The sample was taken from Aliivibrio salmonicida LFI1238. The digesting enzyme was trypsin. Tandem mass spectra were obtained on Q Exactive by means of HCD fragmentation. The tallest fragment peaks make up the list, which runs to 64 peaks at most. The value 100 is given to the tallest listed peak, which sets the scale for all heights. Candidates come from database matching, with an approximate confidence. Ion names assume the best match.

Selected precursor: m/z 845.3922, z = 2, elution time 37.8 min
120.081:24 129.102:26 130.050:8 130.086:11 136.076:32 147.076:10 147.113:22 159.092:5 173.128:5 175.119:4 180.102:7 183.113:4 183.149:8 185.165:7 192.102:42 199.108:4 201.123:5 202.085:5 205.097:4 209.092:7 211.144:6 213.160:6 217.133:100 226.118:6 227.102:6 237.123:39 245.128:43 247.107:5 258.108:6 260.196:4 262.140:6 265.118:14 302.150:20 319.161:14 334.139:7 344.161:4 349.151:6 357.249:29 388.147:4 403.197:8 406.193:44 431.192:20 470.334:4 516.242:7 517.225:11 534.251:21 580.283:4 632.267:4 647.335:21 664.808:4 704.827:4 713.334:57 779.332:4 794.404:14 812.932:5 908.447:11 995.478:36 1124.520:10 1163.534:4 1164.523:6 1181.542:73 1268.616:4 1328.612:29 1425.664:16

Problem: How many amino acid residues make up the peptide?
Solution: 15 amino acid residues.

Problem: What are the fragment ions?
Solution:
- y1, 147.113
- y2, 262.140
- y3, 319.161
- y4, 406.193
- y5, 534.251
- y6, 647.335
- y7, 794.404
- y8, 908.447
- y9, 995.478
- y10, 1124.520
- y11, 1181.542
- y12, 1328.612
- y12++, 664.808
- y13, 1425.664
- y13++, 713.334
- b2, 265.118
- y1-H2O, 129.102
- y1-NH3, 130.086
- y5-H2O, 516.242
- y5-NH3, 517.225
- y11-H2O, 1163.534
- y11-NH3, 1164.523
- y13-NH3++, 704.827
- b2-H2O, 247.107
- b3-H2O, 344.161
- a2, 237.123
- int TP, 199.108
- int FG, 205.097
- int PF-CO, 217.133
- int PF, 245.128
- int PFG, 302.150
- int FGE, 334.139
- int SNF, 349.151
- int GESN, 388.147
- int TPFG, 403.197
- int PFGE, 431.192
- int PFGESN, 632.267
- immonium F, 120.081
- immonium Y, 136.076

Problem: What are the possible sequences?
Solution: YTPFGESNFLQSGDK - very strong

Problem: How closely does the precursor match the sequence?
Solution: Theoretical m/z 845.3914; mass error +1.0 ppm.

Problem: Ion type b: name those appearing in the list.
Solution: b2.